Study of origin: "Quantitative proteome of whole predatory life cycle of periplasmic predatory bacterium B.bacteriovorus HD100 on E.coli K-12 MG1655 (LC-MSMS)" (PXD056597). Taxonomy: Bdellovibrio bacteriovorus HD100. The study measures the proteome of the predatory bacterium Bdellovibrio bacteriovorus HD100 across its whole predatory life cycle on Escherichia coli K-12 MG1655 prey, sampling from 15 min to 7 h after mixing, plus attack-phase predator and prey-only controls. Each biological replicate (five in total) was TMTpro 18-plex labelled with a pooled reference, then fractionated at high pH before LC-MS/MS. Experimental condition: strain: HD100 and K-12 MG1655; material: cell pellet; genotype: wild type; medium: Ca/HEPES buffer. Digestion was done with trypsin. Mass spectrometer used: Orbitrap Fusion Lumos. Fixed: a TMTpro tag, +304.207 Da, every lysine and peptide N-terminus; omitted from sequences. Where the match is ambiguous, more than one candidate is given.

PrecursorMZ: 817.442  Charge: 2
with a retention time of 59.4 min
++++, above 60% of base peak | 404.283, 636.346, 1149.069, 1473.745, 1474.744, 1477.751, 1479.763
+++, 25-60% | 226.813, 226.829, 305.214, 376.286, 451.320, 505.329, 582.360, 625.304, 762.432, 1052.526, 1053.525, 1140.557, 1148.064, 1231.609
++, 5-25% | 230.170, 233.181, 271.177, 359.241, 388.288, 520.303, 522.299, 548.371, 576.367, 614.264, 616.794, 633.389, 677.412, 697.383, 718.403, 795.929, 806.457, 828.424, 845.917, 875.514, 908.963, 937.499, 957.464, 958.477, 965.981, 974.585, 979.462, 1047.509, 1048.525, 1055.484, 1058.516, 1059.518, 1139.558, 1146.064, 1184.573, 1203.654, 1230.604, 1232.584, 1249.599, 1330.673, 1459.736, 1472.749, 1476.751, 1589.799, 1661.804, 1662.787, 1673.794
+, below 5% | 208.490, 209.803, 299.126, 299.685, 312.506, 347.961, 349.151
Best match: VTATEMDMK
ID confidence: 99%
Modifications: only the fixed ones | Calculated mass: 1632.8712 Da | Cleavages seen: 8 of 8 | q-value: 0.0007 | Neutral mass: 1632.869 Da
Assignments: 305.214 -> intact tag; 376.286 -> a_1; 404.283 -> b_1; 451.320 -> y_1; 505.329 -> b_2; 548.371 -> a_3; 576.367 -> b_3; 582.360 -> y_2; 677.412 -> b_4; 697.383 -> y_3; 806.457 -> b_5; 828.424 -> y_4; 937.499 -> b_6; 957.464 -> y_5; 1052.526 -> b_7; 1058.516 -> y_6; 1230.604 -> y_8
Apparently also in the isolation window: GGTLELVNDNRNNDNYALR/3 at m/z 818.09, with 359.241 -> y_3; 520.303 -> b_3; 522.299 -> y_4; 633.389 -> b_4; 636.346 -> y_5; 762.432 -> b_5; 875.514 -> b_6; 974.585 -> b_7; 979.462 -> y_8; 1203.654 -> b_9; 1249.599 -> y_10